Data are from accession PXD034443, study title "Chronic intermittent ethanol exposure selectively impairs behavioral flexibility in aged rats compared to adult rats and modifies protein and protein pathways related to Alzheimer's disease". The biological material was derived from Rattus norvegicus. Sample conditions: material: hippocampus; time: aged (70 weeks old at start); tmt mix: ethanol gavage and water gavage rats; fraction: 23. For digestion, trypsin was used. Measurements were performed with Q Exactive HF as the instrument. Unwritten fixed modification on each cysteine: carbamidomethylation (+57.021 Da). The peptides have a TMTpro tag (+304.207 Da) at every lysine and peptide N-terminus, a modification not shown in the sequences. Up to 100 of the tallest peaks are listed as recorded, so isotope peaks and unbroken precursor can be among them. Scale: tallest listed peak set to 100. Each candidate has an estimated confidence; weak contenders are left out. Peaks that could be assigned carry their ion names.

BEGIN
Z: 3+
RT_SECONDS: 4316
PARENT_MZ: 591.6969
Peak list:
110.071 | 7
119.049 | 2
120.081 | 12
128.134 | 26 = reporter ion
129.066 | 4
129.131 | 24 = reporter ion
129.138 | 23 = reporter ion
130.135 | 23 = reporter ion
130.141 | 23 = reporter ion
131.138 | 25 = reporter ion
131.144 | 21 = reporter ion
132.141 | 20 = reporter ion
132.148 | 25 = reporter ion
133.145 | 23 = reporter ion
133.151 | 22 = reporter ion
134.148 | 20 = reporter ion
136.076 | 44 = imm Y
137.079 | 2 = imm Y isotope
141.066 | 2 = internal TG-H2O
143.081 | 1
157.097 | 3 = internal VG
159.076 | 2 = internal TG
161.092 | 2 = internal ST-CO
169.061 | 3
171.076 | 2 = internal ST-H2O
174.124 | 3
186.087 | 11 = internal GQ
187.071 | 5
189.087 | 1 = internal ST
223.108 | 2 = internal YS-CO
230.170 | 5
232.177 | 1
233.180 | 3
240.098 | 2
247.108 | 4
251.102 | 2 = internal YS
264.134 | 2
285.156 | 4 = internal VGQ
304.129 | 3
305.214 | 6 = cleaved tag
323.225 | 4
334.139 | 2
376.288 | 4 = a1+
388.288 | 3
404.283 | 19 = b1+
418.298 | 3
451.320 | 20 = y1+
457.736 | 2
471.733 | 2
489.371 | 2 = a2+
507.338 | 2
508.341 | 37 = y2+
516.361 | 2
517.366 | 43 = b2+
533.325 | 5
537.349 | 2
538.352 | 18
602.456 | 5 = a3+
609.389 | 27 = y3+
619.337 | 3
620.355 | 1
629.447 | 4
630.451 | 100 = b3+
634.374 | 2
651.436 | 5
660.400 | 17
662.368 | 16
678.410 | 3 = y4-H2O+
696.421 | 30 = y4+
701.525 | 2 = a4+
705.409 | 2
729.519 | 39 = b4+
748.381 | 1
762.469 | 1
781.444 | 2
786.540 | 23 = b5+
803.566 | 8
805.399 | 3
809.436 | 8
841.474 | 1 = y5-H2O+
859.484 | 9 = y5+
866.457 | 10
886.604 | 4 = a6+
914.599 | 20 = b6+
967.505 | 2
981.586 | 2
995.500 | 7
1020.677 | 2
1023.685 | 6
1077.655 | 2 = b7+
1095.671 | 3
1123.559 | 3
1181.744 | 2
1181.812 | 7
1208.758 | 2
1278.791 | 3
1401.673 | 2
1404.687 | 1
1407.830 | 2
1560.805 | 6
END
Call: VLLVGQYSTGK
ID confidence: 99%
Formula: C69[13C]14H139N15[15N]4O22
Mass error: -0.3 ppm
Explained intensity: 76%
Backbone bonds with an ion: 10 of 10
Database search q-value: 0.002
Peptide ends: one end was not made by the enzyme